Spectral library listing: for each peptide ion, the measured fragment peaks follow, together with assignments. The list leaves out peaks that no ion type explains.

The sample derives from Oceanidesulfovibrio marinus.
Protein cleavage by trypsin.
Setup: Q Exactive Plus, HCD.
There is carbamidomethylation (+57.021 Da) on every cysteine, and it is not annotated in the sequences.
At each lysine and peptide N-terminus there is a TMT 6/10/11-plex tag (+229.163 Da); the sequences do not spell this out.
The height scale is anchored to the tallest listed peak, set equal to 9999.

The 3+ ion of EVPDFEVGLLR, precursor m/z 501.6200
BEGIN PEAKS
Masse 102.055 Int. 2466 = imm. E
Masse 120.081 Int. 9999 = imm. F
Masse 158.092 Int. 381 = y1-17
Masse 175.119 Int. 2297 = y1
Masse 213.087 Int. 1095 = internal-PD
Masse 230.170 Int. 1069 = whole tag
Masse 249.123 Int. 562 = internal-FE-28
Masse 270.181 Int. 293 = internal-VGL
Masse 271.176 Int. 667 = y2-17
Masse 277.117 Int. 925 = internal-FE
Masse 288.202 Int. 1254 = y2
Masse 359.212 Int. 1670 = b1
Masse 401.286 Int. 794 = y3
Masse 430.286 Int. 951 = a2
Masse 441.280 Int. 353 = y4-17
Masse 458.279 Int. 4387 = b2
Masse 458.308 Int. 6762 = y4
Masse 557.376 Int. 5375 = y5
Masse 668.408 Int. 482 = y6-18
Masse 670.360 Int. 7323 = b4
Masse 686.418 Int. 1470 = y6
Masse 789.433 Int. 359 = a5
Masse 817.428 Int. 2162 = b5
Masse 833.485 Int. 442 = y7
Masse 946.471 Int. 2101 = b6
END PEAKS
Est. probability: 0.99